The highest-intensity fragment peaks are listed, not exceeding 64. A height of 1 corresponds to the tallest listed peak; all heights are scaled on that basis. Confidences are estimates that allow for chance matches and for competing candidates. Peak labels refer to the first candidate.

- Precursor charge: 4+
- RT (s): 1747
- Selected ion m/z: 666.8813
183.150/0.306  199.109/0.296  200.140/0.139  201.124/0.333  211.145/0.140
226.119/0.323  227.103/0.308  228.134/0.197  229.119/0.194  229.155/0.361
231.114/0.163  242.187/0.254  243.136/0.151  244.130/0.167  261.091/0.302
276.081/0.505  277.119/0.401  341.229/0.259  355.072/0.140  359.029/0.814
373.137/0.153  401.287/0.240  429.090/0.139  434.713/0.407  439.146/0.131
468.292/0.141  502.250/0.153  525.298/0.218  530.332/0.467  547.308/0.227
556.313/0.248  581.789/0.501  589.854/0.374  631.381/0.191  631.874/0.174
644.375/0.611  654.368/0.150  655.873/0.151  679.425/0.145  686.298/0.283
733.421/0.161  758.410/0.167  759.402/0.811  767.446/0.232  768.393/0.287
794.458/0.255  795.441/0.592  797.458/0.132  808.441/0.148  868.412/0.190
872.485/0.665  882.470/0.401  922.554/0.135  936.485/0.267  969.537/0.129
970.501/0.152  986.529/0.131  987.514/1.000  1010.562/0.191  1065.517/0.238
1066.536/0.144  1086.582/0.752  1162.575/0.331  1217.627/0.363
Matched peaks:
y3+ +RLL 401.29
y4+ +E 530.33
y5+ +N 644.38
y6+ +N(deam) 759.40
y7+ +L 872.49
y8+ +D 987.51
y9+ +V 1086.58
y10+ +M 1217.63
y21+++ 808.44
b2+ +IK 242.19
int ALR 341.23
Rank 1: IKALRPQIDKGNIMVDLN(deam)NERLL
Assignment confidence: more likely than not
Alternatives: IKALRPQIDKGNIMVDLNN(deam)ERLL [less likely]
Source protein: Putative Outer membrane protein, OmpA/MotB family (NITMOv2_0198, A0A0K2G6R5); Residues: 277-299

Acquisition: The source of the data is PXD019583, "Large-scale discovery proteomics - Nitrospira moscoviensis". Organism: Nitrospira moscoviensis. The sample was digested using chymotrypsin. The instrument in this experiment was Q Exactive.